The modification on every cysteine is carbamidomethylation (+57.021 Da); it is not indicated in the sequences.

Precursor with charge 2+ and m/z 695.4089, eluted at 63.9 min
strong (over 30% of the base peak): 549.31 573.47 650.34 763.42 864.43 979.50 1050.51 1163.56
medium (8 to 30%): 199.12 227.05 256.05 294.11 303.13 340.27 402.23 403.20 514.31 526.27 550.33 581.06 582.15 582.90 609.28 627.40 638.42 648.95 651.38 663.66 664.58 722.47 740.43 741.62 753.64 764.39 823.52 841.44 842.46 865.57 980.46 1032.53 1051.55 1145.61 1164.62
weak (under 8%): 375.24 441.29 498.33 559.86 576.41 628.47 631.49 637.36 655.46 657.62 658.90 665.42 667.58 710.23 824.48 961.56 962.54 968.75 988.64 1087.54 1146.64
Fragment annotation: 303.13 = y2 +QR | 402.23 = y3 +V | 549.31 = y4 +F | 650.34 = y5 +T | 763.42 = y6 +L | 864.43 = y7 +T | 979.50 = y8 +D | 1050.51 = y9 +A | 1163.56 = y10 +L | 227.05 = b2 +LI | 340.27 = b3 +L | 526.27 = b5 +AD | 627.40 = b6 +T | 740.43 = b7 +L | 841.44 = b8 +T | 988.64 = b9 +F | 1087.54 = b10 +V | 961.56 = y8-H2O | 962.54 = y8-NH3 | 1032.53 = y9-H2O | 1145.61 = y10-H2O | 573.47 = y10-H2O++ | 609.28 = b6-H2O | 722.47 = b7-H2O | 823.52 = b8-H2O | 199.12 = a2 | 498.33 = a5 | 550.33 = y4 iso1 | 628.47 = b6 iso1 | 651.38 = y5 iso1 | 764.39 = y6 iso1 | 842.46 = b8 iso1 | 865.57 = y7 iso1 | 980.46 = y8 iso1 | 1051.55 = y9 iso1 | 1164.62 = y10 iso1
Peptide: LILADTLTFVQR
Confidence: 0.99
Modifications: none
Chemical formula: C64H108N16O18
Calculated monoisotopic mass: 1388.8028 Da
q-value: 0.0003
Protein: Aminopeptidase (TCDM_05225, V5BNS5)
Residues: 365-376
Species: Trypanosoma cruzi
Measured neutral mass: 1388.803 Da

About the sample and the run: Sample species: Trypanosoma cruzi Dm28c. Sample details: strain: Dm28c; treatment: pull-down bait TcSub2. enzyme=trypsin. Instrument used: LTQ Orbitrap XL ETD. MS2 resolution: low (0.5 m/z tolerance).